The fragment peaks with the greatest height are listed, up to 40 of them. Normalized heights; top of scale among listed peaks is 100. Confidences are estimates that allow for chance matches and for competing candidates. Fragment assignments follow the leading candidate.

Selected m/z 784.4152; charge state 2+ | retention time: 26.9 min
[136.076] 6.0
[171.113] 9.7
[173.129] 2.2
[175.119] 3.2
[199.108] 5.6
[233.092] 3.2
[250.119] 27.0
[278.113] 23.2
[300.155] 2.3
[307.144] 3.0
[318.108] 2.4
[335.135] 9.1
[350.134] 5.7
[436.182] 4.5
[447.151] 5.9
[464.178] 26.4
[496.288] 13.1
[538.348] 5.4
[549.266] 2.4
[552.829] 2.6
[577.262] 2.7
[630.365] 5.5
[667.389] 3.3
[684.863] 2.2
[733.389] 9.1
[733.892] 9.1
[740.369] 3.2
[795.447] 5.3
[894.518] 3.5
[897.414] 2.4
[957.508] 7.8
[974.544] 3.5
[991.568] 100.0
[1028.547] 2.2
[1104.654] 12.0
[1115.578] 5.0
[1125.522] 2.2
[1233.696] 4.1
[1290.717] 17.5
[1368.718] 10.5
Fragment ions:
| m/z | ion |
|---|---|
| 136.08 | imm(Y) |
| 175.12 | y1 |
| 250.12 | a2 |
| 278.11 | b2 |
| 300.16 | int GEI |
| 307.14 | a3 |
| 318.11 | b3-17 |
| 335.14 | b3 |
| 350.13 | int YGE |
| 436.18 | a4 |
| 447.15 | b4-17 |
| 464.18 | b4 |
| 496.29 | y8^2 |
| 538.35 | y4 |
| 549.27 | a5 |
| 552.83 | y9^2 |
| 577.26 | b5 |
| 667.39 | y5 |
| 795.45 | y6 |
| 894.52 | y7 |
| 974.54 | y8-17 |
| 991.57 | y8 |
| 1104.65 | y9 |
| 1233.70 | y10 |
| 1290.72 | y11 |
Suggested sequence: NYGEIPVQEHLLR, probability 99%
Bonds covered: 9 of 12
From protein: Cytospin-A (SPECC1L, Q69YQ0)
Residues: 907-919
Neutral mass: 1566.816 Da

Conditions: Origin (species): Homo sapiens. Experimental condition: run type: fraction series; strain: Hep3B; material: cells; health: hepatocellular carcinoma; method: Q Exactive, data-dependent LC-MS/MS; fraction: fraction 3. Precursors were fragmented using HCD.